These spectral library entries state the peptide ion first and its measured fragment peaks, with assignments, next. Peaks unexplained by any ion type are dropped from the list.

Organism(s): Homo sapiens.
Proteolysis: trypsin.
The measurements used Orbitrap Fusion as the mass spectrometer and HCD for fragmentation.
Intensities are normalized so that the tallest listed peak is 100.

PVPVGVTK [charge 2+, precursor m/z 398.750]
84.081 24 immonium K-NH3
129.103 27 y1-H2O
130.087 9 y1-NH3
147.114 13 y1
169.134 100 a2
173.130 2 VT-CO internal
197.129 33 b2
201.124 2 VT internal
248.162 9 y2
254.151 13 PVG internal
258.146 2 GVT internal
300.691 16 y6²⁺
347.230 2 y3
353.220 16 VPVG internal
404.252 15 y4
454.269 4 PVGVT internal
503.320 8 y5
582.363 3 y6-H2O
600.374 86 y6
699.443 5 y7
Match probability: 99%

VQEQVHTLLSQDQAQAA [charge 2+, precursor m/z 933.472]
172.109 7 QA-CO internal
200.104 49 QA internal
211.109 12 b2-NH3
216.099 16 SQ internal
228.135 40 b2
244.094 26 QD internal
258.110 9 QE internal
271.141 49 y3-H2O
272.125 14 y3-NH3
289.152 18 y3
315.131 15 DQA internal
328.163 7 QAQ internal
331.126 14 SQD internal
357.179 11 b3
372.153 7 QDQ internal
443.191 11 QDQA internal
459.186 13 SQDQ internal
485.237 10 b4
584.306 11 b5
680.850 7 b12-H2O²⁺
689.855 17 b12²⁺
721.367 25 b6
753.884 12 b13²⁺
780.397 10 b14-H2O²⁺
789.404 26 b14²⁺
804.400 10 b7-H2O
822.412 31 b7
888.951 7 b16²⁺
907.505 8 a8
917.489 25 b8-H2O
935.499 53 b8
1030.572 9 b9-H2O
1048.583 100 b9
1117.607 19 b10-H2O
1135.618 26 b10
1245.666 17 b11-H2O
1263.678 19 b11
1378.703 40 b12
1506.762 34 b13
1549.797 8 a14
1559.791 6 b14-H2O
1560.782 7 b14-NH3
1577.799 41 b14
Match probability: 99%

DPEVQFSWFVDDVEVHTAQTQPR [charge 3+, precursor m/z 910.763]
199.108 6 PE-CO internal
213.087 21 b2
227.102 17 PE internal
228.134 5 VQ internal
272.172 13 y2
274.119 7 SW internal
276.134 5 QF internal
324.118 11 b3-H2O
326.172 9 PEV internal
342.130 100 b3
400.229 5 y3
403.177 6 FSW-H2O internal
413.203 12 a4
421.185 9 FSW internal
441.197 25 b4
454.230 6 PEVQ internal
469.741 5 y8²⁺
477.199 5 FVDD internal
501.277 9 y4
569.255 20 b5
629.334 10 y5
633.329 6 y11²⁺
700.376 16 y6
716.319 9 b6
748.362 8 y13²⁺
797.901 12 y14²⁺
801.420 31 y7
871.426 20 y15²⁺
938.479 53 y8
964.471 12 y16²⁺
964.965 16 y16²⁺ iso1
999.475 5 y17-NH3²⁺
1007.983 19 y17²⁺
1008.482 29 y17²⁺ iso1
1037.549 24 y9
1081.520 20 y18²⁺
1136.547 8 y19-H2O²⁺
1137.046 19 y19-NH3²⁺
1145.555 7 y19²⁺
1146.047 16 y19²⁺ iso1
1166.592 32 y10
1265.655 14 y11
1380.689 14 y12
1495.715 32 y13
1594.788 19 y14
1741.865 11 y15
Match probability: 99%